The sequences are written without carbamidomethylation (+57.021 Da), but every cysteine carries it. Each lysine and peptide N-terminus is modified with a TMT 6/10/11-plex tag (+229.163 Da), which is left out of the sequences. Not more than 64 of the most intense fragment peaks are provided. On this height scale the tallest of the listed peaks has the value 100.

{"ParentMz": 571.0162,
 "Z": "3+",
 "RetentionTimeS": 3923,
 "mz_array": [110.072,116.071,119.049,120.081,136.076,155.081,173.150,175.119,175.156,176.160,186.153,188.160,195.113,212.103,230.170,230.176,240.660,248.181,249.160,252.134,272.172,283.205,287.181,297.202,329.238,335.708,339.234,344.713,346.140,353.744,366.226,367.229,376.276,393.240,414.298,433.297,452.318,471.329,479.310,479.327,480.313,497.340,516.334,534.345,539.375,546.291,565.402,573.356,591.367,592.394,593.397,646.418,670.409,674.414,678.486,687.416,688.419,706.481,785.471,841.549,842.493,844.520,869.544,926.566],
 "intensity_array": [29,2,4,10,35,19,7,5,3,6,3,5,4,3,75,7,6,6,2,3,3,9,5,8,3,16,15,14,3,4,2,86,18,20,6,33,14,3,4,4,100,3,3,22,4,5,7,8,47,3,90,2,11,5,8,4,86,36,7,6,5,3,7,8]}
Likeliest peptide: HLLLYGPPGTGK [toss-up, 60%] or HILLYGPPGTGK [toss-up, 40%]
Labelled peaks, taking the likeliest candidate: y(1) +K 376.28 | y(2) +G 433.30 | y(3) +T 534.35 | y(4) +G 591.37 | y(5) +P 688.42 | y(5)^2 344.71 | y(6) +P 785.47 | y(6)^2 393.24 | y(7) +G 842.49 | b(1) +H 367.23 | b(2) +L 480.31 | b(2)^2 240.66 | b(3) +L 593.40 | b(3)^2 297.20 | b(4) +L 706.48 | b(4)^2 353.74 | b(5) +Y 869.54 | b(6) +G 926.57 | y(3)-H2O 516.33 | y(4)-H2O 573.36 | y(4)-H2O^2 287.18 | y(5)-H2O 670.41 | y(5)-H2O^2 335.71 | a(1) 339.23 | a(2) 452.32 | a(3) 565.40 | a(4) 678.49 | a(5) 841.55 | GP internal 155.08 | PP internal 195.11 | GPP internal 252.13 | H immonium 110.07 | Y immonium 136.08 | whole tag 230.17

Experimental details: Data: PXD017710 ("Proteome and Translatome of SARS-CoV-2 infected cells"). Source organism: Homo sapiens. Recorded for this sample: run type: fraction series; material: cells; fraction: 8. For digestion, trypsin was used. These are HCD spectra acquired on Q Exactive HF.